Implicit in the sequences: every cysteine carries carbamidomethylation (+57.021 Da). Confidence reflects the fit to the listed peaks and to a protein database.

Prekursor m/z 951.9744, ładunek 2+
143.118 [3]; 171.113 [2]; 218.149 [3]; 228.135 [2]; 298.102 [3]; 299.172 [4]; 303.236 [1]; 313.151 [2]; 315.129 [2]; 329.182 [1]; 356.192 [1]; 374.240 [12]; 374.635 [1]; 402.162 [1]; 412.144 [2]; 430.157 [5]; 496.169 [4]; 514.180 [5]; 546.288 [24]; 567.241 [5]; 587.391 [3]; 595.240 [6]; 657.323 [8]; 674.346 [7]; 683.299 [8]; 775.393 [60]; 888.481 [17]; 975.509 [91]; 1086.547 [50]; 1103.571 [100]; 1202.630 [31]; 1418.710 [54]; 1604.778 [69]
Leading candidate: AVQGEDTVQSLTQGDGVAK 99%
PTMs: none | Elemental formula: C78H131N23O32 | Calculated monoisotopic mass: 1901.9330 Da | Mass error: +0.6 ppm | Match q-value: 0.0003 | Protein's organism: Homo sapiens | Precursor neutral mass: 1901.934 Da | Residues whose order the peaks leave open: A1-V2, D6-T7, G14-D15, G16-V17, A18-K19
Fragment matches: a(2) at 143.118 | b(2) at 171.113 | y(2) at 218.149 | int(VQ) at 228.135 | b(3) at 299.172 | int(QGE) at 315.129 | int(TVQ) at 329.182 | b(4) at 356.192 | y(4) at 374.240 | int(TQGD) at 402.162 | int(QGED) at 430.157 | y(6) at 546.288 | y(7)-NH3 at 657.323 | y(7) at 674.346 | b(7)-H2O at 683.299 | y(8) at 775.393 | y(9) at 888.481 | y(10) at 975.509 | y(11)-NH3 at 1086.547 | y(11) at 1103.571 | y(12) at 1202.630 | y(14) at 1418.710 | y(16) at 1604.778

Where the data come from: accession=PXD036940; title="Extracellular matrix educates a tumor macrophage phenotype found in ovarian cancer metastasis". Species of origin: Homo sapiens. Digestion: trypsin. What were the spectra measured on? Q Exactive.